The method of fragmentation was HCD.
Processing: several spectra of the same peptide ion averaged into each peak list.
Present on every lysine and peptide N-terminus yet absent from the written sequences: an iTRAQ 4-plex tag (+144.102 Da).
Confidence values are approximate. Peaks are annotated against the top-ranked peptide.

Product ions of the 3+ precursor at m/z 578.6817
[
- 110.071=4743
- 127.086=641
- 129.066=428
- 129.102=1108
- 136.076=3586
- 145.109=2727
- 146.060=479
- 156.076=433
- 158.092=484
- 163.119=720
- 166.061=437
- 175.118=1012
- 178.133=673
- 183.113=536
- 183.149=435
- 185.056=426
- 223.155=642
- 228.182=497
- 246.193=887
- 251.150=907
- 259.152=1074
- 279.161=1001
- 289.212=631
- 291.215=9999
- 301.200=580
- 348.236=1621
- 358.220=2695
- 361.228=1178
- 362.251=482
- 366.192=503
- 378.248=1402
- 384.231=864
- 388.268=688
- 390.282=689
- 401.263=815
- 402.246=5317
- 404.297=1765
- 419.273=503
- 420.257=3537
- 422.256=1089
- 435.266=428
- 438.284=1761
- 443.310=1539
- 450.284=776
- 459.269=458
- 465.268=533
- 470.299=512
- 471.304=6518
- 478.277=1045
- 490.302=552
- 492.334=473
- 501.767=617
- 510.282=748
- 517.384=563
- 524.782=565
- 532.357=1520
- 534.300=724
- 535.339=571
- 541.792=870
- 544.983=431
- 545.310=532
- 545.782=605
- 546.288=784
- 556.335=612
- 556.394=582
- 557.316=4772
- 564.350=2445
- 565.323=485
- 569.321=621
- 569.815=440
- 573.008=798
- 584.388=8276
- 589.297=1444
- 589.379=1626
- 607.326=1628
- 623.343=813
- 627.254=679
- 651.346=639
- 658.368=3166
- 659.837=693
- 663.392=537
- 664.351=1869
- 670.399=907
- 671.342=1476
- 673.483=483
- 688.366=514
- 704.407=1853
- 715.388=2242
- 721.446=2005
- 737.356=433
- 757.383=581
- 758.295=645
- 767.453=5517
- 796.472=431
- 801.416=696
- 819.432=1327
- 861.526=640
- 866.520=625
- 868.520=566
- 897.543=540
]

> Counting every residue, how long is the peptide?
Number of residues: 12.

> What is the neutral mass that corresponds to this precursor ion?
1733.023 Da, the result of (m/z minus 1.00728) times 3.

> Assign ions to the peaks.
291.215 y1 | 420.257 y2 | 557.316 y3 | 279.161 y3(2+) | 670.399 y4 | 767.453 y5 | 384.231 y5(2+) | 866.520 y6 | 259.152 b1 | 358.220 b2 | 471.304 b3 | 584.388 b4 | 721.446 b5 | 361.228 b5(2+) | 868.520 b6 | 402.246 y2-H2O | 443.310 a3 | 556.394 a4 | 573.008 p-NH3(3+) | 223.155 internal IH-CO | 251.150 internal IH | 110.071 immonium H | 145.109 whole tag

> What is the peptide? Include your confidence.
NVIIHFVPLHEK (near certain)